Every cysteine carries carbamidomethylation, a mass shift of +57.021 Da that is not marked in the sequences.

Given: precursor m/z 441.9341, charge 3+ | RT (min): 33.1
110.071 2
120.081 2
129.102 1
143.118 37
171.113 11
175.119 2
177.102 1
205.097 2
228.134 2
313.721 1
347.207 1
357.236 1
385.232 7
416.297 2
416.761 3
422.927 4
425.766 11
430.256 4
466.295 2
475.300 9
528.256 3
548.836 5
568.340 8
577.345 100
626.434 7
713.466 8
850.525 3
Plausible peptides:
1. GLGFVHSPLLKR | 99%
Molecular formula: C62H102N18O14 | Precursor mass error: -1.4 ppm | Bonds covered: 9 of 11 | Neutral mass: 1322.780 Da | Order not shown by the fragments: P8-L9, L10-K11
Peak annotations: y10^2+ = 577.345, a2 = 143.118, y7^2+ = 425.766, b2 = 171.113, y8^2+ = 475.300, y10-18^2+ = 568.340, y6 = 713.466, y10^3+ = 385.232, y5 = 626.434, y9^2+ = 548.836, y11^3+ = 422.927, y7 = 850.525, y7-18^2+ = 416.761, b3 = 228.134, y1 = 175.119, y8-18^2+ = 466.295, y3 = 416.297, imm. F = 120.081, imm. H = 110.071, int GF = 205.097, y5^2+ = 313.721, y6^2+ = 357.236, int GF-28 = 177.102

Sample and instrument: Conditions of this sample: run type: standard. Peptide fragmentation: HCD. The peptides are synthetic standards.